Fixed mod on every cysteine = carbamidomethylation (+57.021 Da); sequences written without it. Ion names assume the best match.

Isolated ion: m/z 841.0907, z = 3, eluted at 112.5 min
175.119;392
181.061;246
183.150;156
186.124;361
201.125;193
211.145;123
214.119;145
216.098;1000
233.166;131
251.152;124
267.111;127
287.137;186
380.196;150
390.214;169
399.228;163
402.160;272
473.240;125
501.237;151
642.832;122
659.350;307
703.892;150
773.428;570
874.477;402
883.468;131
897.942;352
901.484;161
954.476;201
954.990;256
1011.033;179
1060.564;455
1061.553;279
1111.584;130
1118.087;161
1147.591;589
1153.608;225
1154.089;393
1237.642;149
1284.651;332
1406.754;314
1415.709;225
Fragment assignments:
ion	m/z
y1	175.12
internal VT	201.13
b2	216.10
internal IH	251.15
internal HE	267.11
b3	287.14
internal IHE	380.20
y3	390.21
internal ADVL	399.23
b4	402.16
a5	473.24
b5	501.24
y11^2	642.83
y7	773.43
y8	874.48
y15^2	897.94
y16^2	954.48
y17^2	1011.03
y9	1060.56
y19^2	1118.09
y10	1147.59
y20^2	1153.61
b11	1237.64
y11	1284.65
y12	1415.71
Best candidate: SQADVLIHEIMHSWTGNLVTNR
Certainty: 99%
Modifications: none
Molecular formula: C109H173N33O34S
Bond coverage: 14 of 21
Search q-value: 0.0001
Protein: Peptidase M1 leukotriene A4 hydrolase/aminopeptidase C-terminal domain-containing protein (732953, A0A8R2DLU4)
Residues: 415-436
Protein's organism: Bombyx mori
Residues whose order the peaks leave open: S1-Q2, H8-I10, G16-V19, T20-N21

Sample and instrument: Derived from Bombyx mori. Conditions of this sample: material: whole animal; time: egg, freshly laid (white); stage: egg. Digestion of the proteins employed trypsin. Mass spectrometer Orbitrap Exploris 480, fragmentation HCD.